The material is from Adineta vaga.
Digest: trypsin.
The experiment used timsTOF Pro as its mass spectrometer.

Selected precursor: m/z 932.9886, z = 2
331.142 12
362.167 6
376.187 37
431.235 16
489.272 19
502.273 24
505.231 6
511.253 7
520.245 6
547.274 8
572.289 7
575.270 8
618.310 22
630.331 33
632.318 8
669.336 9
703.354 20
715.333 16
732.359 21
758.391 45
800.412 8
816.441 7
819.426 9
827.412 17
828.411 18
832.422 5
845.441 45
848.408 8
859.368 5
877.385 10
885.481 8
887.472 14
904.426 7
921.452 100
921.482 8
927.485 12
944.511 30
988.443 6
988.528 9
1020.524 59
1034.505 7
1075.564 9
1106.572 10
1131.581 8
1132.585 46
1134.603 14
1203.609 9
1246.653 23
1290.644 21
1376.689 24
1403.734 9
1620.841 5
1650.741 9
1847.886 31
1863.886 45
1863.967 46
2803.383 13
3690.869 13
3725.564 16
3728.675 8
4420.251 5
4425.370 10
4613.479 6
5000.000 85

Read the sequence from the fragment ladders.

Precursor m/z 932.9886, charge 2+, neutral mass 1863.963 Da.

With water plus a proton (19.018) as the starting point, the y ladder from the C-terminus reads:
y(n) 431.235: +412.217 = a stretch of undetermined residues
y(n) 502.273: +71.038 = A
y(n) 630.331: +128.058 = Q
y(n) 758.391: +128.060 = Q
y(n) 921.452: +163.061 = Y
y(n) 1020.524: +99.072 = V
y(n) 1376.689: +356.165 = a stretch of undetermined residues
From: last y ion; to: whole peptide (MH+); difference: 488.28 = a stretch of undetermined residues

b ladder, read from the N-terminal end, beginning with a proton (1.007):
b(n) 376.187: +375.180 = a stretch of undetermined residues
b(n) 489.272: +113.085 = L/I
b(n) 618.310: +129.038 = E
b(n) 732.359: +114.049 = N
b(n) 845.441: +113.082 = L/I
b(n) 944.511: +99.070 = V

Sequence with mass gaps: (375.180 Da)LENLVYQQA(412.217 Da). L is written for L/I.

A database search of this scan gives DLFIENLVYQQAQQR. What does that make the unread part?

375.180 Da is DLF, whose residues add up to 375.179.
412.217 Da is QQR, whose residues add up to 412.218.
The peptide's calculated mass is 1863.948 Da.

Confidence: 0.99
Assigned peaks: 921.452 is y7+; 1020.524 is y8+; 845.441 is b7+; 758.391 is y6+; 376.187 is b3+; 630.331 is y5+; 944.511 is b8+; 502.273 is y4+; 1376.689 is y11+; 618.310 is b5+; 732.359 is b6+; 489.272 is b4+; 828.411 is b7-NH3+; 431.235 is y3+; 715.333 is b6-NH3+; 927.485 is b8-NH3+; 904.426 is y7-NH3+
Another precursor seems to contribute: AVC(+57.02)MLSDTTAIAEAWAR (2+), giving 331.142 is b3+; 575.270 is b5+; 632.318 is y5+; 703.354 is y6+; 816.441 is y7+; 887.472 is y8+; 988.528 is y9+